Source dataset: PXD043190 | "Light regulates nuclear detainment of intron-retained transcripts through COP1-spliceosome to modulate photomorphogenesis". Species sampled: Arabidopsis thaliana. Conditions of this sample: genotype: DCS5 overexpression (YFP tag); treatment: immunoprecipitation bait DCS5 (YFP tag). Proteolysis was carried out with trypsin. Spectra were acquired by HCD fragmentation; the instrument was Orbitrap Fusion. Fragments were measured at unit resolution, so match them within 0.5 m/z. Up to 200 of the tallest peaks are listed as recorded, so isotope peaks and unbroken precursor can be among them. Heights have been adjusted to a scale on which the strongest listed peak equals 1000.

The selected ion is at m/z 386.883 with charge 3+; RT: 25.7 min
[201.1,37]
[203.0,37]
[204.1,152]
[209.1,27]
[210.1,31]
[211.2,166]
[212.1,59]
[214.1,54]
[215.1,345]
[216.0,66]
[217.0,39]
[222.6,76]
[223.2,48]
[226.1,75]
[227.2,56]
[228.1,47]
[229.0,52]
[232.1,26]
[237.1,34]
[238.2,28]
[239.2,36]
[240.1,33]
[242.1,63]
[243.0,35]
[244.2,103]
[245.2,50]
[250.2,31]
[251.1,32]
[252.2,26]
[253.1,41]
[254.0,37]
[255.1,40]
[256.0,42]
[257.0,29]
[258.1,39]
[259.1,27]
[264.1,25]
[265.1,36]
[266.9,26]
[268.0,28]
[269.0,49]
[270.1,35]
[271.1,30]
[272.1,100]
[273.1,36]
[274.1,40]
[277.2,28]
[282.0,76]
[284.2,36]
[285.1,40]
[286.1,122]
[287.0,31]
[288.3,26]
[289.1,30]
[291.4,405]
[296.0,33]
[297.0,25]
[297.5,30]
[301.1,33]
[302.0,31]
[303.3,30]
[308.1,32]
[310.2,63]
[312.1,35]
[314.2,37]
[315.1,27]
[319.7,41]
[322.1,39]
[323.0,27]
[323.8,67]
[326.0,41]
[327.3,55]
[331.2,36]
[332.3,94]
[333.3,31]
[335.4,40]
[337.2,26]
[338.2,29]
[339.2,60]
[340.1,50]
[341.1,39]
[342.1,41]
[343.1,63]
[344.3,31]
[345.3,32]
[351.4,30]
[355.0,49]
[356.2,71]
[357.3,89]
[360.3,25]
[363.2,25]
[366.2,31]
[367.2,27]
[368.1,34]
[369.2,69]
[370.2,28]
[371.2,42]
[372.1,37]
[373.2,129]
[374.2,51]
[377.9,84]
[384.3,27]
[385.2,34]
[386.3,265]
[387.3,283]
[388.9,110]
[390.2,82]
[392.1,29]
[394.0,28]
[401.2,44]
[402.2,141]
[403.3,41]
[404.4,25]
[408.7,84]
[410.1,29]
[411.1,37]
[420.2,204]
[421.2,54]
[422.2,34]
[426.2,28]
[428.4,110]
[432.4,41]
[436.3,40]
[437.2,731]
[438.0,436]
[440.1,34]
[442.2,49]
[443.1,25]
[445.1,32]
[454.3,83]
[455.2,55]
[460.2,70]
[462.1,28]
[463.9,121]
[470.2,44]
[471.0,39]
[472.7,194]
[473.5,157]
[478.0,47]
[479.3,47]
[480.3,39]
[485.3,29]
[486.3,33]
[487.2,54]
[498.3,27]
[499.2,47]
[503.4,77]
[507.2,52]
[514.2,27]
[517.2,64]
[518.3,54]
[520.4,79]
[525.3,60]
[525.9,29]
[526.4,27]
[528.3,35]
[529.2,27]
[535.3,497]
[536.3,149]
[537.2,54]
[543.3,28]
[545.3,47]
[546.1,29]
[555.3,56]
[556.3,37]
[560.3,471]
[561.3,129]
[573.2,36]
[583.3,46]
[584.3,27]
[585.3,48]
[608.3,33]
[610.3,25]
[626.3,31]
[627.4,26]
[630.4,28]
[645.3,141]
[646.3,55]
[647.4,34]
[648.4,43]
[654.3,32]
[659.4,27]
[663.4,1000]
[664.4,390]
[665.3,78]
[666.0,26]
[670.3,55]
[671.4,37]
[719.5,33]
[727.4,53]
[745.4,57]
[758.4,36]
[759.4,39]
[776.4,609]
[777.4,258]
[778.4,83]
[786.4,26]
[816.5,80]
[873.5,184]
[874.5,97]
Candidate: TIAPIKDESGK
P(correct): 99%
Chemical formula: C50H87N13O18
Calculated monoisotopic mass: 1157.6292 Da
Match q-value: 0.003
Specificity: one end was not made by the enzyme
Assigned peaks: y2 204.1 | b2 215.1 | b3 286.1 | y6 2+ 332.3 | y4-H2O 402.2 | y4-H2O 13C 403.3 | y4 420.2 | y4 13C 421.2 | y8-H2O 2+ 428.4 | y8 2+ 437.2 | y9-H2O 2+ 463.9 | y9 2+ 472.7 | y5 535.3 | y5 13C 536.3 | y6-H2O 645.3 | y6-H2O 13C 646.3 | y6 663.4 | y6 13C 664.4 | y7 776.4 | y7 13C 777.4 | y8 873.5 | y8 13C 874.5